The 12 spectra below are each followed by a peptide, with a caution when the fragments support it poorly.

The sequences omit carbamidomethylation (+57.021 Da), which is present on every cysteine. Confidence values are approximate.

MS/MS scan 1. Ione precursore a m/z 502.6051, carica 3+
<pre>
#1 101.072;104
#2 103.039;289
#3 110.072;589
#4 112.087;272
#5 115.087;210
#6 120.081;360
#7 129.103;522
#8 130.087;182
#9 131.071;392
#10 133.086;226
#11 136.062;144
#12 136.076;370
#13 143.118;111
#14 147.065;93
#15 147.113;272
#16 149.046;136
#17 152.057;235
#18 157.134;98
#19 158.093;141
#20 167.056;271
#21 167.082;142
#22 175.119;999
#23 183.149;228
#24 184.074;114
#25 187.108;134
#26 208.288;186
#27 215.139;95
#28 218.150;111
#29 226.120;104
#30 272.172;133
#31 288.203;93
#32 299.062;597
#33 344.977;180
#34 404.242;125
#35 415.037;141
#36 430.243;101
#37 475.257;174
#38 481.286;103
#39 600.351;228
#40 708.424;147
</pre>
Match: GVRPAINVGLS[Phospho]VSR at M+1 (0.60); else GVRPAINVGLSVS[Phospho]R at M+1 (0.10)
Interpreted peaks (first sequence): y1 175.119, b5 481.286, b7 708.424, b8^2 404.242, y1-NH3 158.093, y4-H3PO4 430.243, y6-H3PO4 600.351, a2 129.103, imm(R-NH3) 112.087

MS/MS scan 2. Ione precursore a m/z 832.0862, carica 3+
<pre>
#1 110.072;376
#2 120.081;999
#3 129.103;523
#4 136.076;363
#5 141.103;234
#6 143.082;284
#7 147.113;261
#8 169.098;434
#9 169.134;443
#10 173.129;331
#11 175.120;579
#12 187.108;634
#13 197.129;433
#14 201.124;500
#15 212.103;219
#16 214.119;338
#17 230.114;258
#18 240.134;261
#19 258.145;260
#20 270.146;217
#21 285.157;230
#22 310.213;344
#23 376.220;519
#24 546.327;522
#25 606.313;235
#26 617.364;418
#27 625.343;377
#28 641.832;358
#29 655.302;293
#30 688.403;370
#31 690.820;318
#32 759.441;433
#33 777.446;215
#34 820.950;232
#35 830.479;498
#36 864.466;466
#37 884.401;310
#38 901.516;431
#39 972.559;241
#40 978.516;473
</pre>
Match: TS[Phospho]VTEETTAPVLAAAAAAAAAGLTQK (0.20); else TSVT[Phospho]EETTAPVLAAAAAAAAAGLTQK (0.20); else T[Phospho]SVTEETTAPVLAAAAAAAAAGLTQK (0.15); else TSVTEETT[Phospho]APVLAAAAAAAAAGLTQK (0.15)
Interpreted peaks (first sequence): y1 147.113, y3 376.220, y5 546.327, y6 617.364, y7 688.403, y8 759.441, y9 830.479, y10 901.516, y11 972.559, y1-H2O 129.103, y2-NH3 258.145, b3-H3PO4 270.146, int(AAA) 214.119, int(AAAA) 285.157, int(PVL) 310.213

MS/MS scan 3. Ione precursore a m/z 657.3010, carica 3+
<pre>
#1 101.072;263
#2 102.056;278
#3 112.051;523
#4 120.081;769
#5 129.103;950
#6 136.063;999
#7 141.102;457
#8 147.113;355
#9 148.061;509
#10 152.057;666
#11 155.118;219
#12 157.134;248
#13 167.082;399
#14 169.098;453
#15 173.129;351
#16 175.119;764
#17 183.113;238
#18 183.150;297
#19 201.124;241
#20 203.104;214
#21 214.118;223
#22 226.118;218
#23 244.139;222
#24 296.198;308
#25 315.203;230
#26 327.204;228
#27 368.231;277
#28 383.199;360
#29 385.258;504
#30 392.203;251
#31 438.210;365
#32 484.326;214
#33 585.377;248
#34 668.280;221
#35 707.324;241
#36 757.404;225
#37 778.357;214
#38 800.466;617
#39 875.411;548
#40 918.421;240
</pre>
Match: QN[Deamidated]AES[Phospho]LSVIAPATEESNK at M+1 (0.25); else QNAES[Phospho]LSVIAPATEESNK at M+2 (0.10); else Q[Deamidated]NAES[Phospho]LSVIAPATEESNK at M+1 (0.10); else QNAESLS[Phospho]VIAPATEESNK at M+2 (0.10)
Interpreted peaks (first sequence): y1 147.113, y6 707.324, y7 778.357, y8 875.411, y8^2 438.210, y1-H2O 129.103, a1 101.072, imm(E) 102.056

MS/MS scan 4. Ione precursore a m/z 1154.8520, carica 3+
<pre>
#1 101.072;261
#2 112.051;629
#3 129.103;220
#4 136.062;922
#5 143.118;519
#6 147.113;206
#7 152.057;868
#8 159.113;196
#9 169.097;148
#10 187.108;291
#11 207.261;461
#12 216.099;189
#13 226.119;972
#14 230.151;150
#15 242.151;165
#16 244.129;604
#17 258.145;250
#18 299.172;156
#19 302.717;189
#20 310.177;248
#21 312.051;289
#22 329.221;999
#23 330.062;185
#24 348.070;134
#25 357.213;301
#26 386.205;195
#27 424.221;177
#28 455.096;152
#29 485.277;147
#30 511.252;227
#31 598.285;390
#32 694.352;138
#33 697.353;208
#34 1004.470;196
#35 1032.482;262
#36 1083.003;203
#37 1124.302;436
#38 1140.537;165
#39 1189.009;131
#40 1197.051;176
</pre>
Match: VSGIQSNGDLNNTGGGGGGGGGTTGRPAS[Phospho]NSVSSNYK at M+1 (0.45); else VSGIQSNGDLNNTGGGGGGGGGT[Phospho]TGRPASNSVSSNYK at M+1 (0.15); else VSGIQSNGDLNNTGGGGGGGGGTT[Phospho]GRPASNSVSSNYK at M+1 (0.10); else VSGIQSNGDLNNTGGGGGGGGGTTGRPASNS[Phospho]VSSNYK at M+1 (0.10)
Interpreted peaks (first sequence): y1 147.113, y2 310.177, y3 424.221, y4 511.252, y5 598.285, y6 697.353, y26^2 1189.009, b2 187.108, b3 244.129, b4 357.213, b5 485.277, y1-H2O 129.103, y24-H3PO4^2 1032.482, y25-H3PO4^2 1083.003, y27-H3PO4^2 1197.051, b2-H2O 169.097, b3-H2O 226.119, a2 159.113, a4 329.221, int(TGG) 216.099, int(SGI) 258.145, int(GIQ) 299.172, int(SGIQ) 386.205, imm(Q) 101.072

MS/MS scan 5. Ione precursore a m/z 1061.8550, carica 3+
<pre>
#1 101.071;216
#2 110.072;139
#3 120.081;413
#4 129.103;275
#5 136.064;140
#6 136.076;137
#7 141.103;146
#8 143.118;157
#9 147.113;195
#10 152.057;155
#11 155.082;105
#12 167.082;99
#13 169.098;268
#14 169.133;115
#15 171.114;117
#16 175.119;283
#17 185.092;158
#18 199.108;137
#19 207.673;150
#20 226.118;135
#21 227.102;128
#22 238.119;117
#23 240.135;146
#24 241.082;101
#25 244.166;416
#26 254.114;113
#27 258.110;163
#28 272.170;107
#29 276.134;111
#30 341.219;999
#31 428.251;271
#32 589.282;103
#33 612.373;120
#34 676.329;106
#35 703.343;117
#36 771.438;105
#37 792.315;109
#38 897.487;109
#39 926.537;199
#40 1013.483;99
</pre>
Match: LFQESAIGSADATPSSVM[Oxidation]S[Phospho]PAISNILASPPK at M+1 (0.65); else LFQESAIGSADAT[Phospho]PSSVM[Oxidation]SPAISNILASPPK at M+1 (0.05); else LFQESAIGSADATPSS[Phospho]VM[Oxidation]SPAISNILASPPK at M+1 (0.05); else LFQESAIGSADATPS[Phospho]SVM[Oxidation]SPAISNILASPPK at M+1 (0.05)
Interpreted peaks (first sequence): y1 147.113, y2 244.166, y3 341.219, y3^2 171.114, y4 428.251, y6 612.373, y9 926.537, b6 676.329, y1-H2O 129.103, y18-H3PO4^2 897.487, int(PA-CO) 141.103, int(PS-H2O) 167.082, int(PA) 169.098, int(PS) 185.092, int(TP) 199.108, int(QE) 258.110, int(FQ) 276.134, imm(Q) 101.071, imm(F) 120.081

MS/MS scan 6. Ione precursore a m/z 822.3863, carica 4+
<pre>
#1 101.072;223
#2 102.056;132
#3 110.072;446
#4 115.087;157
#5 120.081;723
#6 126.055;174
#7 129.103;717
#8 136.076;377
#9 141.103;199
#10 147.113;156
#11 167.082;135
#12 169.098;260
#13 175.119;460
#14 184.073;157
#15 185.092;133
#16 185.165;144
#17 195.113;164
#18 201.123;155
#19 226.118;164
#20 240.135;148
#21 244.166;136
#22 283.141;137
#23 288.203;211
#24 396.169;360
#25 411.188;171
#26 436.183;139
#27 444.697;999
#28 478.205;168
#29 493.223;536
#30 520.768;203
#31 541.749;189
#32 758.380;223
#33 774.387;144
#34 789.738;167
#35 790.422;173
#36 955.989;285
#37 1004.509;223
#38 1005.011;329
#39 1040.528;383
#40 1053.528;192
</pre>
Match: TDPDHQPPPPPPPPQSAIS[Phospho]AHPPYNLHGSR at M+2 (0.55); else TDPDHQPPPPPPPPQS[Phospho]AISAHPPYNLHGSR at M+2 (0.30)
Interpreted peaks (first sequence): y1 175.119, y9 1040.528, y9^2 520.768, b7^2 396.169, b8^2 444.697, b9^2 493.223, b10^2 541.749, y18-H3PO4^2 955.989, y19-H3PO4^2 1004.509, b8-NH3^2 436.183, int(PP) 195.113, int(QP) 226.118, int(PDHQ) 478.205, imm(Q) 101.072, imm(H) 110.072, imm(Y) 136.076, y19-H3PO4^2 13C 1005.011

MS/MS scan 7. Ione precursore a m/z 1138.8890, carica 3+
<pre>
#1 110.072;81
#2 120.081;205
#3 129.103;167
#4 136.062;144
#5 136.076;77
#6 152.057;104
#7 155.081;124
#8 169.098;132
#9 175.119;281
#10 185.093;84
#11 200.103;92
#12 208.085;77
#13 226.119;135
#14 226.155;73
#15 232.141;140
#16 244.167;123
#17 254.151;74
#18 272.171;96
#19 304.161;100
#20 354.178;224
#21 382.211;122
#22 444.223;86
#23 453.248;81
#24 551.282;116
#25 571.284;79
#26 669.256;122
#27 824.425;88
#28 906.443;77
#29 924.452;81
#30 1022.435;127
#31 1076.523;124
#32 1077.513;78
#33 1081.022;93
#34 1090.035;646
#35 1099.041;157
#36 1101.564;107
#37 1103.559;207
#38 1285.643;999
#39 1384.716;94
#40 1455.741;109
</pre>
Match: KTSNAS[Phospho]PGAQPGVQATAGAALAVPSPASATAVAEER at M+1 (0.35); else KTS[Phospho]NASPGAQPGVQATAGAALAVPSPASATAVAEER at M+1 (0.10); else KT[Phospho]SNASPGAQPGVQ[Deamidated]ATAGAALAVPSPASATAVAEER (0.05); else KT[Phospho]SNASPGAQPGVQATAGAALAVPSPASATAVAEER at M+1 (0.05)
Interpreted peaks (first sequence): y1 175.119, y2 304.161, y11 1101.564, y11^2 551.282, y13 1285.643, y14 1384.716, y15 1455.741, b6 669.256, b10 1022.435, b6-H3PO4 571.284, b10-H3PO4 924.452, int(AGA) 200.103, int(PGA) 226.119, int(PGV) 254.151, int(PGAQ) 354.178, int(QPGV) 382.211, int(PGVQA) 453.248

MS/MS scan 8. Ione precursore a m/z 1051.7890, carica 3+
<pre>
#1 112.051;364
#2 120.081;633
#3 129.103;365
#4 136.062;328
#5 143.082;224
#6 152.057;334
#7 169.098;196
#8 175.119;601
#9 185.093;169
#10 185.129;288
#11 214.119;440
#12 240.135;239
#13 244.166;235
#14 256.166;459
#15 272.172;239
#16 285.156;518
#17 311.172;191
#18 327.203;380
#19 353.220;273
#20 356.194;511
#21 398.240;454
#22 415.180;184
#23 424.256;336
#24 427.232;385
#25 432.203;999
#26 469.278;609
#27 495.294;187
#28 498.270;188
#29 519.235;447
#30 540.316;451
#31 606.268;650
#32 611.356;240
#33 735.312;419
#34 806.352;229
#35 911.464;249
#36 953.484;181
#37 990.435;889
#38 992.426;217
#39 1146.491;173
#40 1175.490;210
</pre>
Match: LAAAAAAAGQDASSFSDITSTSS[Phospho]PSAESSPCR at M+2 (0.70); else LAAAAAAAGQDASSFSDITSTS[Phospho]SPSAESSPCR at M+2 (0.20)
Interpreted peaks (first sequence): y1 175.119, y3 432.203, y4 519.235, y5 606.268, y6 735.312, y7 806.352, y9 990.435, b2 185.129, b3 256.166, b4 327.203, b5 398.240, b6 469.278, b7 540.316, b8 611.356, b11 911.464, y3-NH3 415.180, y11-H3PO4 1146.491, int(AA) 143.082, int(PS) 185.093, int(AAA) 214.119, int(AAAA) 285.156, imm(F) 120.081

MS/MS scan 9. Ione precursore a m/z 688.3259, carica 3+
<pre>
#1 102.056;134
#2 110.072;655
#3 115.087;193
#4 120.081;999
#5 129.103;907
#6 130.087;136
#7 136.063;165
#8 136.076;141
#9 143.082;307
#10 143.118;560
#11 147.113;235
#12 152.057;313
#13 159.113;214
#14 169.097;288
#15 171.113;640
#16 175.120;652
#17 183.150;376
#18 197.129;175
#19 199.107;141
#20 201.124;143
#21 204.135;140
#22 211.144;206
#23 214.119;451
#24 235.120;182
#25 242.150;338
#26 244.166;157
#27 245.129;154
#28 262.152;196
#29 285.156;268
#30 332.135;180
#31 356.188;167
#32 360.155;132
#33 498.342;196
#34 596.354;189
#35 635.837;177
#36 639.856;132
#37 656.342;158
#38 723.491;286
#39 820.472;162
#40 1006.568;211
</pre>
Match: no peptide assigned

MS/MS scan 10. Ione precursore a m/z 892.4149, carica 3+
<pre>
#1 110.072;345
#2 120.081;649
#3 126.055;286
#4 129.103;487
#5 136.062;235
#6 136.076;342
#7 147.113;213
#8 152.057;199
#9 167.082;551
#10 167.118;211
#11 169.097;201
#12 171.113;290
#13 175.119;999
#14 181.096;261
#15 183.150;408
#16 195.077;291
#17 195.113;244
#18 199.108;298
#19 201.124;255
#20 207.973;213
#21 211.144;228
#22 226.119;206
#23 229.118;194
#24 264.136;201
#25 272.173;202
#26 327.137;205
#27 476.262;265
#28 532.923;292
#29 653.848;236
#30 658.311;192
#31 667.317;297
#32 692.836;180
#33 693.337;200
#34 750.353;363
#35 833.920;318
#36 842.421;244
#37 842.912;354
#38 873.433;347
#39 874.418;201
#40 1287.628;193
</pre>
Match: EDSIPS[Phospho]PPPPPPPPTDTPLTEEER (0.30); else EDS[Phospho]IPSPPPPPPPPTDTPLTEEER (0.15)
Interpreted peaks (first sequence): y1 175.119, y7 873.433, y11 1287.628, y12^2 692.836, y12^2 13C 693.337

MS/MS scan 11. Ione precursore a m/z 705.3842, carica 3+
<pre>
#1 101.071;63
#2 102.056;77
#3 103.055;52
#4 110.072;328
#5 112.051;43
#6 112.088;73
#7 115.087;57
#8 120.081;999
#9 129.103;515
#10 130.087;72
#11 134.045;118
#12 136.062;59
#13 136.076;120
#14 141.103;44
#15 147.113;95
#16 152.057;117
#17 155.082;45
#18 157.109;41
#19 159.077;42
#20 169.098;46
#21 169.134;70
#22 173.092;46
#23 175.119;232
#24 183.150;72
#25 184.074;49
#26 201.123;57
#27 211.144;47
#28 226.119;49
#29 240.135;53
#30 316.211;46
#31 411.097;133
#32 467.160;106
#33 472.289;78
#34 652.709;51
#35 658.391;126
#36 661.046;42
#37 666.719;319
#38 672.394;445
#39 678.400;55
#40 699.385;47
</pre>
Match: RAAS[Phospho]RPRPVSLIQEIPSR at M+1 (0.20); else RAASRPRPVS[Phospho]LIQEIPSR at M+1 (0.20); else RAASRPRPVSLIQEIPS[Phospho]R at M+1 (0.10)
Interpreted peaks (first sequence): y1 175.119, y4 472.289, y1-H2O 157.109, p-H3PO4^3 672.394, p-NH3^3 699.385, imm(Q) 101.071, imm(E) 102.056, imm(R-NH3) 112.088

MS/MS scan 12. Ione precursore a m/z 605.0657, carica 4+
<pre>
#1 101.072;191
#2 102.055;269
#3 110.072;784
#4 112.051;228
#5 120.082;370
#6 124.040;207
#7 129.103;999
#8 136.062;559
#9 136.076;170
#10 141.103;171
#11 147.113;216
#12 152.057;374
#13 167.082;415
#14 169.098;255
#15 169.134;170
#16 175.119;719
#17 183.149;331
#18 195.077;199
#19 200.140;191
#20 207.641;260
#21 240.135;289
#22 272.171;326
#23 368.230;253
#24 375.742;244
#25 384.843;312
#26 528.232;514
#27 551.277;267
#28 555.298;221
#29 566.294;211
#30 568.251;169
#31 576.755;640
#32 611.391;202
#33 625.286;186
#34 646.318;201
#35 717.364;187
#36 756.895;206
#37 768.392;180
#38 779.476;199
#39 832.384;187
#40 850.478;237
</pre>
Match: not identified

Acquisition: This sample is of Neurospora crassa origin. The digesting enzyme was trypsin. Spectra from Q Exactive.